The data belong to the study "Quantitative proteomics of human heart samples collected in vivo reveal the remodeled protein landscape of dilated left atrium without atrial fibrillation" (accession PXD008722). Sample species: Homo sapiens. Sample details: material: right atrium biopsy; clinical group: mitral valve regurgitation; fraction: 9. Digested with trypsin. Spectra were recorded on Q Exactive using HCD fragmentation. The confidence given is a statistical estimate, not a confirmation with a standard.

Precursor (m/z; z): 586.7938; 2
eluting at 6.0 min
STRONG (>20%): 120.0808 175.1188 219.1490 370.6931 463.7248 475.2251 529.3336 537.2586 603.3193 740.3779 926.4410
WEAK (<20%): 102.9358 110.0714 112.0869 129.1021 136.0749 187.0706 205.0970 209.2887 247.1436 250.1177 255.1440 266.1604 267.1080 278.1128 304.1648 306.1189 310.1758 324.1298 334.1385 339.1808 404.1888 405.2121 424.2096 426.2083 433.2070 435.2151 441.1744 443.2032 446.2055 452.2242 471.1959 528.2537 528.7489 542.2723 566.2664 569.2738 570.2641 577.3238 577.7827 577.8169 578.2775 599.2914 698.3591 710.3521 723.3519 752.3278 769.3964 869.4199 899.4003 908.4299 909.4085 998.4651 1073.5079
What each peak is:
110.07: imm(H)
112.09: imm(R-NH3)
120.08: imm(F)
175.12: y1
187.07: internal GE
205.10: internal FG
219.15: a2
247.14: b2
266.16: internal HK
267.11: internal EH
304.16: b3
306.12: internal GEH-H2O
324.13: internal GEH
334.14: internal FGE
370.69: y6++
404.19: y3
405.21: a4
426.21: y7-H2O++
433.21: b4
435.22: y7++
452.22: internal GEHK
463.72: y8++
471.20: internal FGEH
475.23: y4
528.25: y9-H2O++
528.75: y9-NH3++
537.26: y9++
542.27: a5
570.26: b5
577.78: precursor-H2O++
578.28: precursor-NH3++
603.32: y5
698.36: b6
723.35: y6-NH3
740.38: y6
769.40: b7
869.42: y7
908.43: y8-H2O
909.41: y8-NH3
926.44: y8
998.47: b9
1073.51: y9
Shortlist:
#1 VFGEHKANDR | 99%
Mods: none
Theoretical neutral mass: 1171.5734 Da
Mass error: -0.3 ppm
Explained intensity: 83%
Bond coverage: 8 of 9